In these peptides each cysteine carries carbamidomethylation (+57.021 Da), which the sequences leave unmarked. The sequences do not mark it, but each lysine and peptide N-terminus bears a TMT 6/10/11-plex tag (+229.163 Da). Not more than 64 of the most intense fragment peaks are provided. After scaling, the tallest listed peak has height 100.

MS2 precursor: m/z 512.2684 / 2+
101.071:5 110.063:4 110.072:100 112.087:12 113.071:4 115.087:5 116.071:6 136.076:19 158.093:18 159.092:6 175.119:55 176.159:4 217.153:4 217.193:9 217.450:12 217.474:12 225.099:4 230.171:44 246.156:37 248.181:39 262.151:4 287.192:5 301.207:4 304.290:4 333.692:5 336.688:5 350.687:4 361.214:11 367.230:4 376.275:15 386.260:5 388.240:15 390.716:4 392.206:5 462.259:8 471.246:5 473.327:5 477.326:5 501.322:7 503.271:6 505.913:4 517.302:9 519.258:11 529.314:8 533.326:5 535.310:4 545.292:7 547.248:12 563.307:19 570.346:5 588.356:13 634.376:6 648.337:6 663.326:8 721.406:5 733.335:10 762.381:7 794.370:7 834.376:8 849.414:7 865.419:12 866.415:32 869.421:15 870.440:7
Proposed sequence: MVGMNSR - 90%
Formula: C38[13C]4H75N12[15N]O12S2; Monoisotopic mass: 1022.5204 Da; Precursor error: +1.8 ppm; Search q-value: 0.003; Protein: Endosome-lysosome associated apoptosis and autophagy regulator 1 (Elapor1, F1MAB2); Residues: 514-520; Species: Rattus norvegicus; Neutral mass: 1022.522 Da; Termini: one end was not made by the enzyme; Order taken from the database: V2-G3
Peak assignments:
112.087,Imm-R-NH3
158.093,y1-NH3
175.119,y1
230.171,tag ion
262.151,y2
361.214,b1
503.271,precursor-H2O 2+
517.302,b3
648.337,b4
663.326,y6
762.381,b5
849.414,b6

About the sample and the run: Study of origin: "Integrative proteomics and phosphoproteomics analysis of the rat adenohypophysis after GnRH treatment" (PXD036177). The sample was prepared from Rattus norvegicus. Recorded for this sample: material: adenohypophysis; multiplexed conditions: negative control and GnRH (gonadorelin) treated. Enzyme: trypsin. Tandem mass spectra were obtained on Q Exactive HF by means of HCD fragmentation.